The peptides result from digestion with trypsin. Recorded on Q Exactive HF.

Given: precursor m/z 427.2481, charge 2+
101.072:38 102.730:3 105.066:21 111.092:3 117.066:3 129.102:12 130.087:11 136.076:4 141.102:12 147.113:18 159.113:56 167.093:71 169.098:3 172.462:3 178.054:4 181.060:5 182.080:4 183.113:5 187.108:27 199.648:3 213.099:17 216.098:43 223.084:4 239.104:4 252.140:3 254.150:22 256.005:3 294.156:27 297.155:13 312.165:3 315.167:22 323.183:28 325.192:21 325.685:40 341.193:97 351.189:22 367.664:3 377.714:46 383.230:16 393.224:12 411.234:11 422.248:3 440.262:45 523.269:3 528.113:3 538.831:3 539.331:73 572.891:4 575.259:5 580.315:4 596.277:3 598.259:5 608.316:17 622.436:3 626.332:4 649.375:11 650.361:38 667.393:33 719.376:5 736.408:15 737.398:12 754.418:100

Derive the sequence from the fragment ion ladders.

Converting the precursor at m/z 427.2481 (2+) to neutral mass gives 852.482 Da.

y ions, from the C-terminus, starting at water plus a proton (19.018):
y1 147.113: +128.095 = K
y2 341.193: +194.080 = H(+57.02)
y3 440.262: +99.069 = V
y4 539.331: +99.069 = V
y5 667.393: +128.062 = Q
y6 754.418: +87.025 = S
Going from the last y ion to the whole peptide (MH+): 99.07 = V

We read the b series from the N-terminus, starting from a proton (1.007):
b2 187.108: +186.101 = maybe S + V; order not shown
b3 315.167: +128.059 = Q

The peptide that matches is VSQVVH(cam)K, with a calculated mass of 852.482 Da.

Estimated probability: 0.90
Explained peaks:
147.113	y1
341.193	y2
440.262	y3
539.331	y4
667.393	y5
754.418	y6
377.714	y6++
187.108	b2
315.167	b3
129.102	y1-H2O
130.087	y1-NH3
323.183	y2-H2O
422.248	y3-H2O
650.361	y5-NH3
325.685	y5-NH3++
736.408	y6-H2O
737.398	y6-NH3
169.098	b2-H2O
297.155	b3-H2O
159.113	a2
216.098	int SQ
294.156	int VH(cam)
393.224	int VVH(cam)
101.072	immonium Q